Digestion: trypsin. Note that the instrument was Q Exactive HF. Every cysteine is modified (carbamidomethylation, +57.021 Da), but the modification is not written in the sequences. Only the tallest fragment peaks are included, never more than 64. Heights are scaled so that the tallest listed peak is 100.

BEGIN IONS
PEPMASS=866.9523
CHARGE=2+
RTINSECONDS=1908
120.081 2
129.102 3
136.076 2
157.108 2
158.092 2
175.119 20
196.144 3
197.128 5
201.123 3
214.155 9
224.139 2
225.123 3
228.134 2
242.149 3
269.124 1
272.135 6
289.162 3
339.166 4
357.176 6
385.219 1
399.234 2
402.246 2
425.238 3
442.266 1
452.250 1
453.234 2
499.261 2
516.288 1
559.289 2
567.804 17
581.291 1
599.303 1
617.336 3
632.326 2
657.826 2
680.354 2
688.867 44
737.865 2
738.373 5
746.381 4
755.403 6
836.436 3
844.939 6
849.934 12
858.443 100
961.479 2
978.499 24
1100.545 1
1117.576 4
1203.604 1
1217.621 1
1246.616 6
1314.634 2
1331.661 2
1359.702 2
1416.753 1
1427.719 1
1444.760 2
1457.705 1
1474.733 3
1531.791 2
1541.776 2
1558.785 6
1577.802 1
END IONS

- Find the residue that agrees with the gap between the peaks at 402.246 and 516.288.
  Delta = 114.042; match: asparagine (N) (residue mass 114.043).

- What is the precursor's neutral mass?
  Applying (m/z − 1.00728) × 2 yields 1731.890 Da.

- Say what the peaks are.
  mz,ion
175.119,y1 +R
289.162,y2 +N
402.246,y3 +L
516.288,y4 +N
617.336,y5 +T
978.499,y8 +PTY
567.804,y9^2 +R
632.326,y10^2 +E
688.867,y11^2 +I
746.381,y12^2 +D
242.149,b2 +QL
357.176,b3 +D
599.303,b5 +IE
755.403,b6 +R
1217.621,b10
1331.661,b11 +N
1558.785,b13 +LN
157.108,y1-18
158.092,y1-17
272.135,y2-17
385.219,y3-17
499.261,y4-17
961.479,y8-17
1117.576,y9-17
559.289,y9-17^2
1246.616,y10-17
1359.702,y11-17
680.354,y11-17^2
1474.733,y12-17
737.865,y12-17^2
224.139,b2-18
225.123,b2-17
339.166,b3-18
452.250,b4-18
453.234,b4-17
581.291,b5-18
738.373,b6-17
1314.634,b11-17
1427.719,b12-17
214.155,a2
858.443,precursor-17^2
228.134,int NL
399.234,int IER
136.076,Imm-Y

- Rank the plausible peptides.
  QLDIERPTYTNLNR
Reliability: confident, 99%